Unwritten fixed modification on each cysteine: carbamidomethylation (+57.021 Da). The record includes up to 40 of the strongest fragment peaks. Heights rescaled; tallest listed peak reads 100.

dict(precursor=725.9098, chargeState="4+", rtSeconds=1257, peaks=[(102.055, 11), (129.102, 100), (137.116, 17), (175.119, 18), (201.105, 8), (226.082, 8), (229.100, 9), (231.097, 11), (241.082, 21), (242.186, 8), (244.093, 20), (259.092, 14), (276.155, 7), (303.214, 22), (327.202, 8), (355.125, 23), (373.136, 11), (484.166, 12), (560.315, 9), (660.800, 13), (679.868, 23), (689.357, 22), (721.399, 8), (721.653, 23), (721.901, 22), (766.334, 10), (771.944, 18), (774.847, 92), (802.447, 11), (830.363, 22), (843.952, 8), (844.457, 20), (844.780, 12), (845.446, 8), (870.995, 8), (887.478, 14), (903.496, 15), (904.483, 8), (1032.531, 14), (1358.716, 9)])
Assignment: KLKKTETQEKNTLPTKETIEQEKR
Reliability: 0.99
Close rivals: -
Elemental formula: C124H218N36O43
Theoretical neutral mass: 2899.5978 Da
Explained intensity: 39%
Protein match: Thymosin beta-10 (TMSB10, P63313)
Residues: 17-40
Species: Homo sapiens
Observed mass: 2899.610 Da
Residues the ladder does not order: K1-L2, K4-K10, N11-L13, P14-T15, Q21-E22
Assignments: {"immonium E": 102.055, "y_1": 175.119, "b_2": 242.186, "y_2": 303.214, "internal-PTK": 327.202, "y_4": 560.315, "y_11++": 679.868, "y_5": 689.357, "parent-H2O++++": 721.399, "parent-NH3++++": 721.653, "parent-NH3++++ M+1": 721.901, "b_13++": 771.944, "y_6": 802.447, "y_14++": 843.952, "y_21+++": 844.457, "b_15++": 870.995, "y_7": 903.496, "y_8": 1032.531, "y_11": 1358.716}

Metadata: The sample under study is from Homo sapiens. Experimental condition: material: cell lysate; method: SILAC, Q Exactive; silac pair: MCF-10A vs MCF-7. Fragmented using HCD.